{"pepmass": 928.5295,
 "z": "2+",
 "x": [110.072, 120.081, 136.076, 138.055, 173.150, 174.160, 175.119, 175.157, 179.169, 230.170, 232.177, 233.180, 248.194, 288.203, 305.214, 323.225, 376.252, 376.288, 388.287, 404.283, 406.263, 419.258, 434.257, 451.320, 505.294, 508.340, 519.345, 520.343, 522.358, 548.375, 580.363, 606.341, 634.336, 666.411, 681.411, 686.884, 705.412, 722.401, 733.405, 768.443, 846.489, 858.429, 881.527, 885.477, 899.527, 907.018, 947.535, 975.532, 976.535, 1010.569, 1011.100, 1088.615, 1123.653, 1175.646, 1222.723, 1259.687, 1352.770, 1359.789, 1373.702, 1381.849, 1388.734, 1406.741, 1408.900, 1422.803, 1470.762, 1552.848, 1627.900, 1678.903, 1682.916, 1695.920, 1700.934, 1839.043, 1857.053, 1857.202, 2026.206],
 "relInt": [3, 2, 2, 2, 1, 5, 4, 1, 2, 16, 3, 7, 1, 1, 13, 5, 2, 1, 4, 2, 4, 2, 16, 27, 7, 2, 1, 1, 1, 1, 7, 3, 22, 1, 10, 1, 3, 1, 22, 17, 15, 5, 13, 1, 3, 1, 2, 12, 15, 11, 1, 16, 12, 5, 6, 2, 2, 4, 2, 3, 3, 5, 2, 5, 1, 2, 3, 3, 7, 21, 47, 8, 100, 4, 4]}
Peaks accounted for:
305.21	tag ion
406.26	a1
434.26	b1
451.32	y1
505.29	b2
580.36	y2
606.34	a3
634.34	b3
681.41	y3
705.41	a4
733.41	b4
768.44	y4
846.49	b5
881.53	y5
947.54	a6
975.53	b6
1010.57	y6
1088.62	b7
1123.65	y7
1175.65	b8
1222.72	y8
1422.80	y10
Top candidate: [TMTpro]-EAEVLELSTEK[TMTpro]
P(correct): 0.99
Calculated monoisotopic mass: 1855.0436 Da
Intensity explained: 43%
Bond coverage: 10 of 10
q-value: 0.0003
Protein match: Titin (TTN, A0A9F5I8Y1)
Position in protein: 32124-32134
Observed mass: 1855.044 Da

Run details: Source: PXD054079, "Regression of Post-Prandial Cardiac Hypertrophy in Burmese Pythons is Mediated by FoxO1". Organism of origin: Python bivittatus. Experimental condition: material: heart ventricle tissue; mixed: pooled feeding timepoints (TMT multiplex). Proteolysis was carried out with trypsin. Acquired on Q Exactive HF-X. The peak lists were processed by MaxQuant, which moves fragments of known charge to their 1+ m/z.